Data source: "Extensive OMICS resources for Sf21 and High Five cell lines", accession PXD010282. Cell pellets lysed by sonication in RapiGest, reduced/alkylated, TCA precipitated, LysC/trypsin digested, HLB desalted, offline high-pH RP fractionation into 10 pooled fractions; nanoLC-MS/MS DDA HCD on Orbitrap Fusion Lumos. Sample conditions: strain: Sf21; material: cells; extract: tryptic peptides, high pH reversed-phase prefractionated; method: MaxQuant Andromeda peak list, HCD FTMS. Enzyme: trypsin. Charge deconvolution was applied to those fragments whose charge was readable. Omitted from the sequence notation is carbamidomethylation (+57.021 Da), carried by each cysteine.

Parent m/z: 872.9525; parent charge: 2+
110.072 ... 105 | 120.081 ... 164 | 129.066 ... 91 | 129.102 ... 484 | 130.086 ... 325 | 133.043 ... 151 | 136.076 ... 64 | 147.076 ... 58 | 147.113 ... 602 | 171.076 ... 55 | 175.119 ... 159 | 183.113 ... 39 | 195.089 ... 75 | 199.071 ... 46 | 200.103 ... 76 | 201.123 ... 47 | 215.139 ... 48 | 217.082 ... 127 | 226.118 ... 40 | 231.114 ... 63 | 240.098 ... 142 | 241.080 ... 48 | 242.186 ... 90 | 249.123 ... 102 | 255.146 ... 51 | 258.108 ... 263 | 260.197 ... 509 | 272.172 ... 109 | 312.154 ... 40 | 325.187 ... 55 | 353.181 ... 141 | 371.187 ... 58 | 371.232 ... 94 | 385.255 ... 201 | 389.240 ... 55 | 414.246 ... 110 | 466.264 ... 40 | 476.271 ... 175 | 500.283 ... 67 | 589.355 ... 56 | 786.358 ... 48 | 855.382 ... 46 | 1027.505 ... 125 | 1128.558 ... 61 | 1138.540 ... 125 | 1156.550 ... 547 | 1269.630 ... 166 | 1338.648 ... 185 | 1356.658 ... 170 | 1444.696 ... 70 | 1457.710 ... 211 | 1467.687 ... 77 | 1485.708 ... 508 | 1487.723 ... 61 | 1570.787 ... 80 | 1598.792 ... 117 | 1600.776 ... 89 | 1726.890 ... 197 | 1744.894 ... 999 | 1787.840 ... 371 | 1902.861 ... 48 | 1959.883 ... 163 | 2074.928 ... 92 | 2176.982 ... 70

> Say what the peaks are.
mz,ion
147.11,y1 +K
260.20,y2 +L
389.24,y3 +E
476.27,y4 +S
589.36,y5 +I
258.11,b2 +EQ
1027.51,b8
1156.55,b9 +E
1269.63,b10 +I
1356.66,b11 +S
1485.71,b12 +E
1598.79,b13 +L
129.10,y1-H2O
130.09,y1-NH3
242.19,y2-H2O
371.23,y3-H2O
240.10,b2-H2O
241.08,b2-NH3
353.18,b3-H2O
466.26,b4-H2O
1138.54,b9-H2O
1338.65,b11-H2O
1467.69,b12-H2O
1128.56,a9
1457.71,a12
1570.79,a13
1744.89,precursor
183.11,int. IS-H2O
199.07,int. SE-H2O
201.12,int. IS
217.08,int. SE

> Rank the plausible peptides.
EQLLEREEEISELK 99%

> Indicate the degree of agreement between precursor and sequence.
The computed m/z is 872.9518; the error is therefore +0.8 ppm.